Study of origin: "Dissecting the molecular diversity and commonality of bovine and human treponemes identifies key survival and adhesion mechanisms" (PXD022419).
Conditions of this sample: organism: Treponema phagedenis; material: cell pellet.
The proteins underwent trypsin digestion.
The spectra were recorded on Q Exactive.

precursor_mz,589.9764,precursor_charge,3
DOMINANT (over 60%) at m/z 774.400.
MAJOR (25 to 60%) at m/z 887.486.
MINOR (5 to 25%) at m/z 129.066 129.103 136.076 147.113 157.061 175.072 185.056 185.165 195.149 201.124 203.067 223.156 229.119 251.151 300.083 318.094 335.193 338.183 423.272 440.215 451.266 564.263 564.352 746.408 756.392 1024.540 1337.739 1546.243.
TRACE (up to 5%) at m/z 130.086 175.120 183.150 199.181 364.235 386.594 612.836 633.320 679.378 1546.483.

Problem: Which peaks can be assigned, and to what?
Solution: 147.11 = y(1) +K, 335.19 = y(3) +ST, 564.26 = y(5) +ND, 774.40 = y(7) +PL, 887.49 = y(8) +L, 1024.54 = y(9) +H, 612.84 = y(11)++ +SL, 1337.74 = y(12) +I, 203.07 = b(2) +N(deam)S, 318.09 = b(3) +D, 129.10 = y(1)-H2O, 130.09 = y(1)-NH3, 756.39 = y(7)-H2O, 185.06 = b(2)-H2O, 300.08 = b(3)-H2O, 175.07 = a(2), 201.12 = internal-IS, 223.16 = internal-LH-CO, 229.12 = internal-DI, 251.15 = internal-LH, 338.18 = internal-SLH, 364.24 = internal-LHL, 440.22 = internal-PLND, 451.27 = internal-ISLH

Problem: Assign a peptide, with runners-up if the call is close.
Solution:
* N(deam)SDIISLHLPLNDSTK | 0.95

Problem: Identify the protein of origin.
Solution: 4-phosphoerythronate dehydrogenase (pdxB, A0A0B7GYK1, Treponema phagedenis), residues 198 to 213.